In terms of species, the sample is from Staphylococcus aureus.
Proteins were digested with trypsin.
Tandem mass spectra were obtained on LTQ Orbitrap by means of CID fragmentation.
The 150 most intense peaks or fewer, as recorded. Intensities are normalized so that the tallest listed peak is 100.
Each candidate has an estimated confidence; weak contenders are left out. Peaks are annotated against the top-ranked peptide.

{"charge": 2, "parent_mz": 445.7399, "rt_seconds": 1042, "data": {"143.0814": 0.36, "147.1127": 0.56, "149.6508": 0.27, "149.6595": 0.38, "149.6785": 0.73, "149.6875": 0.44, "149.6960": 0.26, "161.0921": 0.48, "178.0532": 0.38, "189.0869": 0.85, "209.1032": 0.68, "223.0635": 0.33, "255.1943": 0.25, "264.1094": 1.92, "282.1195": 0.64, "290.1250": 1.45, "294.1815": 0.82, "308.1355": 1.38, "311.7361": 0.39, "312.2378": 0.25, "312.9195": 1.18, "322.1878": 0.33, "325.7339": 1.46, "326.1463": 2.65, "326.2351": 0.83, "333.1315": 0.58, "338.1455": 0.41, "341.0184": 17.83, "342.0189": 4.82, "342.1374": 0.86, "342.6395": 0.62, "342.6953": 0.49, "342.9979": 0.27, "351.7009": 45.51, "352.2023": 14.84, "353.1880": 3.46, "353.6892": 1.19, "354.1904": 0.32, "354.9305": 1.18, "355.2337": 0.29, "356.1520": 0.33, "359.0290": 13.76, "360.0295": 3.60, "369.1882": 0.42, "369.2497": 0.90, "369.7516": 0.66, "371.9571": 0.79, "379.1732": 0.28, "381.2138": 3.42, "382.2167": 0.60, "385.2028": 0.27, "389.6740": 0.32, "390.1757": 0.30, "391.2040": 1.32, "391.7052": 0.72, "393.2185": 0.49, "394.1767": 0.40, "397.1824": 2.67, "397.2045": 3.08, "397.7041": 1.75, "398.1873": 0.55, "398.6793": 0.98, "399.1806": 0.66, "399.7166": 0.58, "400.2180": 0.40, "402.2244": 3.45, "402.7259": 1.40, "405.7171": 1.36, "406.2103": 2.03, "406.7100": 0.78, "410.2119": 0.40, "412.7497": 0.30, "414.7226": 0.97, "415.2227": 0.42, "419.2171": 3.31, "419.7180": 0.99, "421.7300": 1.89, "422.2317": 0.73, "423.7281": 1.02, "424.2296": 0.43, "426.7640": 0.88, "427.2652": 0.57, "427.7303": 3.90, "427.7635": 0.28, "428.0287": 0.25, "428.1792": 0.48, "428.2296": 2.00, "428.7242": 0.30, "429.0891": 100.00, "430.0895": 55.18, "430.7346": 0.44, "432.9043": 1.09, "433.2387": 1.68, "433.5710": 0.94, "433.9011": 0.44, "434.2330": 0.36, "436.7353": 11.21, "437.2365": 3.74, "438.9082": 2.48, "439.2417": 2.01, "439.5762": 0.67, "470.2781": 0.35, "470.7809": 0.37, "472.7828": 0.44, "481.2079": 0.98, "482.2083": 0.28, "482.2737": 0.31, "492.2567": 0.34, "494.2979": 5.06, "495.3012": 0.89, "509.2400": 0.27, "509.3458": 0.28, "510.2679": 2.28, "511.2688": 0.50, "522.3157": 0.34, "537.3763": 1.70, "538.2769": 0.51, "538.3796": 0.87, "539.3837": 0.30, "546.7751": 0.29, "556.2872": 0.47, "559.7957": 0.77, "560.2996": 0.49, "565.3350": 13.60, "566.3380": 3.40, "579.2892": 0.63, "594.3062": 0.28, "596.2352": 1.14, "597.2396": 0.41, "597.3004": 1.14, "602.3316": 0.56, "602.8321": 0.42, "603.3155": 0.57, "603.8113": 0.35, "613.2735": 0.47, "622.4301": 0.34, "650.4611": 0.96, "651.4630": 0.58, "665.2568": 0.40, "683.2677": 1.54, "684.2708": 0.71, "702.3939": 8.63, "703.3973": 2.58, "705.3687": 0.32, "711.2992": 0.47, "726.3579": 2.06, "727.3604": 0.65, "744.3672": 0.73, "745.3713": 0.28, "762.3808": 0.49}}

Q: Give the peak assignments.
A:
m/z 147.1127: y1 +K
m/z 294.1815: y2 +F
m/z 381.2138: y3 +S
m/z 494.2979: y4 +I
m/z 565.3350: y5 +A
m/z 702.3939: y6 +H
m/z 351.7009: y6++
m/z 402.2244: y7++ +T
m/z 189.0869: b2 +ST
m/z 326.1463: b3 +H
m/z 397.1824: b4 +A
m/z 510.2679: b5 +I
m/z 597.3004: b6 +S
m/z 744.3672: b7 +F
m/z 342.6953: y6-H2O++
m/z 393.2185: y7-H2O++
m/z 308.1355: b3-H2O
m/z 379.1732: b4-H2O
m/z 492.2567: b5-H2O
m/z 579.2892: b6-H2O
m/z 726.3579: b7-H2O
m/z 161.0921: a2
m/z 369.1882: a4
m/z 482.2737: a5
m/z 436.7353: p-H2O++
m/z 322.1878: internal HAI
m/z 352.2023: y6++ iso1
m/z 382.2167: y3 iso1
m/z 398.1873: b4 iso1
m/z 402.7259: y7++ iso1
m/z 437.2365: p-H2O++ iso1
m/z 495.3012: y4 iso1
m/z 511.2688: b5 iso1
m/z 566.3380: y5 iso1
m/z 703.3973: y6 iso1
m/z 727.3604: b7-H2O iso1
m/z 745.3713: b7 iso1

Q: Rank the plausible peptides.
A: STHAISFK [firm]

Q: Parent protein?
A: Pyruvate carboxylase (pycA, A0A0H3JRU9), residues 399 to 406.